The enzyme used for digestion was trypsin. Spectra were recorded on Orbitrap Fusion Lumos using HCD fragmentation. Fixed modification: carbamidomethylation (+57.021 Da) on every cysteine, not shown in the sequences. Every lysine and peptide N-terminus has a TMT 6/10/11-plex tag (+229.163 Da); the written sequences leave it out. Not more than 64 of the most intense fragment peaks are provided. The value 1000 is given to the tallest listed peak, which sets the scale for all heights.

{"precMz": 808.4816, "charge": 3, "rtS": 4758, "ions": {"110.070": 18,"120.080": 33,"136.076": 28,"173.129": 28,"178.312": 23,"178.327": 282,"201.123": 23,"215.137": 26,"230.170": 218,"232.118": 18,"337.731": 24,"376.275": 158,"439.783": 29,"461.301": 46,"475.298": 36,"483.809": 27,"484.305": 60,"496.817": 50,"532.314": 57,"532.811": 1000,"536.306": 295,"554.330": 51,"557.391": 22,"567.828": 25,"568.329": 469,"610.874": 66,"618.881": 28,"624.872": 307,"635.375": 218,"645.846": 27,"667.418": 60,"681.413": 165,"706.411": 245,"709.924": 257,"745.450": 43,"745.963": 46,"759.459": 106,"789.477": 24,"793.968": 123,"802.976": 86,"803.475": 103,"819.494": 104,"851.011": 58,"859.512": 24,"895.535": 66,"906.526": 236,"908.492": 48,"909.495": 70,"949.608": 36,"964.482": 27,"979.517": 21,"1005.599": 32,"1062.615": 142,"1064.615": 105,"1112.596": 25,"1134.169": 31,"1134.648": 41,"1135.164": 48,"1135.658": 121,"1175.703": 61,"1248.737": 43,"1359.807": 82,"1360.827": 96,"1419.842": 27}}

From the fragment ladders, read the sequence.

The neutral mass of the precursor (m/z 808.4816, 3+) is 2422.423 Da.

We read the y series from the C-terminus, starting from water plus a proton (19.018):
y1 376.275: +357.257 = K(+229.16)
y2 536.306: +160.031 = C(+57.02)
y3 635.375: +99.069 = V
y4 706.411: +71.036 = A
y5 819.494: +113.083 = L/I
y6 906.526: +87.032 = S
y7 1005.599: +99.073 = V
y8 1062.615: +57.016 = G
y9 1175.703: +113.088 = L/I
The whole peptide (MH+) lies 1247.73 above the last y ion, matching an open gap

In the b series, reading runs from the N-terminus and begins at a proton (1.007):
b? 1064.615: +1063.608 = an open gap
b? 1135.658: +71.043 = A
b? 1248.737: +113.079 = L/I

Combined: {1063.608}ALLGVSLAVCK. These steps give only the mass of each gap. Any L could be I.

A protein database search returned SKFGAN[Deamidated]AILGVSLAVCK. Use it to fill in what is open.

Gap 1063.608 -> [TMT6plex]-SK[TMT6plex]FGAN[Deamidated] (1063.607)
The peptide's calculated mass is 2422.423 Da.

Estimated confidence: almost certain, 99%
Marked peaks: b6^2 532.811, b7^2 568.329, b8^2 624.872, y2 536.306, b10^2 709.924, y4 706.411, y6 906.526, intact tag 230.170, y3 635.375, b9^2 681.413, y1 376.275, y8 1062.615, b12-H2O^2 793.968, b7 1135.658, b11^2 759.459, b6 1064.615, y5 819.494, b12^2 M+1 803.475, b12^2 802.976, y9 1175.703, b13-NH3^2 851.011, b8 1248.737, b5^2 475.298, imm. F 120.080, y7 1005.599, b4^2 439.783, internal SL-CO 173.129, b2^2 337.731, b13^2 859.512, internal SL 201.123